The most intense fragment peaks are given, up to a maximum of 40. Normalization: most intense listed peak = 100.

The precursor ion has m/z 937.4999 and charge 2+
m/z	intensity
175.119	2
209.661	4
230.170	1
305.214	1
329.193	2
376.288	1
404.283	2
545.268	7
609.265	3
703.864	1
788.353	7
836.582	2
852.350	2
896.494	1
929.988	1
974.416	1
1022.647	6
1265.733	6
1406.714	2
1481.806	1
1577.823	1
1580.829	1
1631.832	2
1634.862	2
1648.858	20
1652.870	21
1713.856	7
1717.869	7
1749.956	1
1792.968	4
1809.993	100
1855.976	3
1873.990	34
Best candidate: (tmtpro)-VK(tmtpro)ADQDSEAM(ox)R
Estimated confidence: fairly high
Formula: C65[13C]14H134N18[15N]4O27S
Matched intensity: 31%
Protein's organism: Python bivittatus
Neutral mass: 1872.985 Da
Marked peaks:
- 1873.990: parent
- 545.268: y5-CH4SO
- 788.353: y7-CH4SO
- 1265.733: b6
- 1022.647: b4
- 609.265: y5
- 404.283: b1
- 852.350: y7
- 175.119: y1
- 1406.714: y10-CH4SO
- 836.582: b2
- 329.193: y3-CH4SO
- 376.288: a1
- 305.214: tag ion
- 974.416: y9-CH4SO
- 1481.806: b8

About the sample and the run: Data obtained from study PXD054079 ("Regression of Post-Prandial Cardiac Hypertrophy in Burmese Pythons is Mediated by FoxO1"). Species: Python bivittatus. Digestion: trypsin. Instrument | Q Exactive HF-X. The software merged each recognised isotope cluster into one peak at charge 1.